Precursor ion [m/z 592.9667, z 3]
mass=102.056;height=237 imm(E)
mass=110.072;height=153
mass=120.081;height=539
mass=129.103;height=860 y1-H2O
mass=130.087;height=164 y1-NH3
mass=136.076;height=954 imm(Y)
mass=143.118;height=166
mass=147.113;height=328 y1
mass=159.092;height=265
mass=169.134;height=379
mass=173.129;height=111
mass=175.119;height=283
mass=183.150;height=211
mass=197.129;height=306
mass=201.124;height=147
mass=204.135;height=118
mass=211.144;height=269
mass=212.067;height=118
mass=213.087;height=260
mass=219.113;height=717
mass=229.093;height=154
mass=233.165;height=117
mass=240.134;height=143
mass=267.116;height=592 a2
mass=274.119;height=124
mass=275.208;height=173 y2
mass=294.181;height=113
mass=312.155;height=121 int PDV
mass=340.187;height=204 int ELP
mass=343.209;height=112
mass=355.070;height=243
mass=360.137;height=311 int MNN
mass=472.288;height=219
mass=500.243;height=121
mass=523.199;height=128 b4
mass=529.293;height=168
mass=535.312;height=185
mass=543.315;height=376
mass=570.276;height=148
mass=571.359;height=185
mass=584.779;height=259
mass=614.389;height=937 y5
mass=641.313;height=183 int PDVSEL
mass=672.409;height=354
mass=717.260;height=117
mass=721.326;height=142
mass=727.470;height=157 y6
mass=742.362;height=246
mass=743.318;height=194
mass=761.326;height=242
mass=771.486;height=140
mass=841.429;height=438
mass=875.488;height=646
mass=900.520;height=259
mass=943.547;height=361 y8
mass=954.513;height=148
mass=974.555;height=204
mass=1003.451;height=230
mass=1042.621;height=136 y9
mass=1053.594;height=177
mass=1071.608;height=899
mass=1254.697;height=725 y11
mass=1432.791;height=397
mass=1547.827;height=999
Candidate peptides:
* YMNNPDVSELPIEKK (near certain)
Precursor error: +1.1 ppm
Share of listed intensity explained: 34%
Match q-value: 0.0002
Protein match: U-box domain-containing protein (Tb03.25B21.20, Q57XK6)
Protein's organism: Trypanosoma brucei
Neutral mass: 1775.878 Da

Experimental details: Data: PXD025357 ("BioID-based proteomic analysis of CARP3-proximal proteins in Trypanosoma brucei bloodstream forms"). Species sampled: Trypanosoma brucei. Recorded for this sample: material: cells; time: bloodstream form. Digestion was done with trypsin. The instrument used was Q Exactive. Charge deconvolution was applied to those fragments whose charge was readable.